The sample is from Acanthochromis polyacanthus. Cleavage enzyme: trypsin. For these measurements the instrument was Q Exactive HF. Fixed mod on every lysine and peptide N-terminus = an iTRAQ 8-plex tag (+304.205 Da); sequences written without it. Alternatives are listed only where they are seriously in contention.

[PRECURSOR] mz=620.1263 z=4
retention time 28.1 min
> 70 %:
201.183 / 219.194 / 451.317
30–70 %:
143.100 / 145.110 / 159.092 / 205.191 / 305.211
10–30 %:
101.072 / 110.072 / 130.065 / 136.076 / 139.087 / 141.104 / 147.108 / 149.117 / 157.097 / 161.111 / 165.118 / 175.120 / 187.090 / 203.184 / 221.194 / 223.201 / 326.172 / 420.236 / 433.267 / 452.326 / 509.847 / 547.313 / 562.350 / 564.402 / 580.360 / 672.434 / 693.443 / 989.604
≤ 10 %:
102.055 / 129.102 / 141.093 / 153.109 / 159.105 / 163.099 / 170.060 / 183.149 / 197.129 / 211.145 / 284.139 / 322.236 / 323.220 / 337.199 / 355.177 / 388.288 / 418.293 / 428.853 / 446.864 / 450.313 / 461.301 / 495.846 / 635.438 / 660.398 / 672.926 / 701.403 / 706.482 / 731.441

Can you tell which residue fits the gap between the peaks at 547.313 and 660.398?
A gap of 113.085 fits leucine or isoleucine (L/I), residue mass 113.084.

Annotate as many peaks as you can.
Imm-Q = 101.072, Imm-W = 159.092, tag ion = 305.211, internal PWA = 355.177, b1 = 433.267, y1 = 451.317, b2 = 547.313, y2 = 564.402, y3 = 635.438, b3 = 660.398, y4 = 706.482, b4 = 731.441, y6 = 989.604

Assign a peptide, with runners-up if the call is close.
QNIAPDKIPWAALK
Conf.: fairly confident

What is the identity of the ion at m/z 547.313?
mz=547.313; ion=b2; description=the first 2 residues (QN), charge 1+

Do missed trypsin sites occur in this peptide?
The enzyme failed to cut after K7, giving a count of 1.

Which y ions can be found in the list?
y1, y2, y3, y4 and y6.

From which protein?
Cytoplasmic dynein 1 heavy chain 1 (A0A3Q1GM75), residues 4199 to 4212.